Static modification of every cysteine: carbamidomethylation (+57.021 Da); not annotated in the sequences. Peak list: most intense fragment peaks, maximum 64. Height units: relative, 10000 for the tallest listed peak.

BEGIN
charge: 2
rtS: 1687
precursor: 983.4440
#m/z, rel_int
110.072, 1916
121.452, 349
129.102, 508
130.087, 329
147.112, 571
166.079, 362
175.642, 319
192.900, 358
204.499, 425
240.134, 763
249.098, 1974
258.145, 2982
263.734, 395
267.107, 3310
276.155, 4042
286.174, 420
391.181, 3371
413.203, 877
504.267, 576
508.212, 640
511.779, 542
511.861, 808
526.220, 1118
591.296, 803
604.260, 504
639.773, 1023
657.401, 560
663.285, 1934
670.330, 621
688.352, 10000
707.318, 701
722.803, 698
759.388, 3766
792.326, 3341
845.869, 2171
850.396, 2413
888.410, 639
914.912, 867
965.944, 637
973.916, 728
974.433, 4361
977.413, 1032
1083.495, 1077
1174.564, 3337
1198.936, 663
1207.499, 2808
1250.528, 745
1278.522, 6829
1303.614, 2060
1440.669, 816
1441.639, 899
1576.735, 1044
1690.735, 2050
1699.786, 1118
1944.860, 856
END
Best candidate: HETSAHEGQTEAPSIDEK
Probability: 99%
Competing matches: none
Mods: none; Elemental formula: C80H124N24O34; Precursor mass error: +1.2 ppm; Intensity explained: 85%; Backbone bonds with an ion: 13 of 17; Protein match: Ubiquitin carboxyl-terminal hydrolase isozyme L3 (UCHL3, P15374); Residues: 148-165; Species: Homo sapiens; Measured neutral mass: 1964.873 Da; Order not shown by the fragments: T3-A5, G8-Q9, T10-E11
Interpreted peaks: 688.352: y6; 1278.522: b12; 974.433: precursor-H2O²⁺; 276.155: y2; 759.388: y7; 391.181: y3; 792.326: b7; 1174.564: y11; 267.107: b2; 258.145: y2-H2O; 1207.499: b11; 850.396: y16²⁺; 845.869: b16²⁺; 1303.614: y12; 1690.735: b16; 249.098: b2-H2O; 663.285: b6; 110.072: imm(H); 526.220: b5; 1699.786: y16; 977.413: b9; 639.773: b12²⁺; 413.203: int(PSID); 914.912: y17²⁺; 1440.669: y13; 591.296: y5; 722.803: b14-H2O²⁺; 508.212: b5-H2O; 670.330: y6-H2O; 504.267: y4; 147.112: y1; 129.102: y1-H2O; 604.260: b11²⁺; 130.087: y1-NH3

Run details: Sample origin: Homo sapiens. Dissociation method: HCD.